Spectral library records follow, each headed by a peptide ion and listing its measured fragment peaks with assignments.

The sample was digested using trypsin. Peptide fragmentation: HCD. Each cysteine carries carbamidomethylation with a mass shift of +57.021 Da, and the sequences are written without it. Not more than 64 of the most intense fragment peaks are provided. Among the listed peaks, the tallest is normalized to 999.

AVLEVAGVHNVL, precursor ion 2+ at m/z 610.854
85.0847,121
86.0970,999 (L/I immonium)
87.0559,95 (N immonium)
110.0716,273 (H immonium)
120.0810,342
129.1025,230
138.0915,71
143.1180,839 (a2)
144.0768,157
171.1129,796 (b2)
172.0718,376
175.1191,200
186.1234,70 (internal NV-28)
201.1235,56
214.1186,65 (internal NV)
215.1393,222 (internal LE-28)
239.0947,95
239.1755,64
243.1339,488 (internal LE)
252.1095,189 (internal HN)
284.1968,262 (b3)
285.0099,89
288.2038,89
294.1561,67 (internal GVH)
299.0617,93
300.1553,54 (internal EVA)
319.1413,56
331.1765,89
342.2021,156 (internal VLE)
345.2248,232
351.1770,113 (internal VHN)
355.0699,293
365.1931,85 (internal AGVH)
385.2457,60 (a4)
402.1761,80
403.2179,61
408.1982,81 (internal GVHN)
413.2400,265 (b4)
460.2507,80 (y9-18^2+)
479.2296,93
482.2729,278 (y4)
507.2676,128
512.3096,64 (b5)
525.8022,81 (y10^2+)
550.3094,60
573.3369,93
578.3051,226
601.3569,89
638.3617,179 (y6)
677.3752,97
702.3775,232
703.3690,61
707.3447,56
709.4009,326 (y7)
801.4473,184
808.4685,278 (y8)
820.4323,71
902.4944,256
919.5068,144 (y9-18)
937.5090,190 (y9)
1049.5723,66
1050.5912,203 (y10)
1089.6134,78 (b11)
1090.6268,162
Reliability: secure